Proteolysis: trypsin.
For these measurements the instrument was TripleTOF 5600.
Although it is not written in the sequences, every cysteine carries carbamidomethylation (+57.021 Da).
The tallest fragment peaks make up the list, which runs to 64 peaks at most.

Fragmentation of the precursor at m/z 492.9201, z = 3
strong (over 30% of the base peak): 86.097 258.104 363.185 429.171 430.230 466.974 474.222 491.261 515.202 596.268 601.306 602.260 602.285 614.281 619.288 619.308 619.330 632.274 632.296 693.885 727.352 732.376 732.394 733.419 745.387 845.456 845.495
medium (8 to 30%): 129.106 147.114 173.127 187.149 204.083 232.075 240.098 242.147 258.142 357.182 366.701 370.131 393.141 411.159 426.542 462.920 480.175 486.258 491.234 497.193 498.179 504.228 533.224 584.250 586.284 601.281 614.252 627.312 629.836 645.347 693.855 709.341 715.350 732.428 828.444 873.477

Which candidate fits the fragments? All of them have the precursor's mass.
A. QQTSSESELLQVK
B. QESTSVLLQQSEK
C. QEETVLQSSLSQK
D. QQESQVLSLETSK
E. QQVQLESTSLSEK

Best fit: B

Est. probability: 99%
Explained peaks: 147.11 (y(1)) | 363.19 (y(3)) | 619.31 (y(5)) | 732.39 (y(6)) | 366.70 (y(6)(2+)) | 845.46 (y(7)) | 258.10 (b(2)) | 533.22 (b(5)) | 632.30 (b(6)) | 745.39 (b(7)) | 258.14 (y(2)-H2O) | 474.22 (y(4)-NH3) | 601.31 (y(5)-H2O) | 602.29 (y(5)-NH3) | 715.35 (y(6)-NH3) | 828.44 (y(7)-NH3) | 240.10 (b(2)-H2O) | 429.17 (b(4)-NH3) | 515.20 (b(5)-H2O) | 614.28 (b(6)-H2O) | 727.35 (b(7)-H2O) | 86.10 (immonium L/I)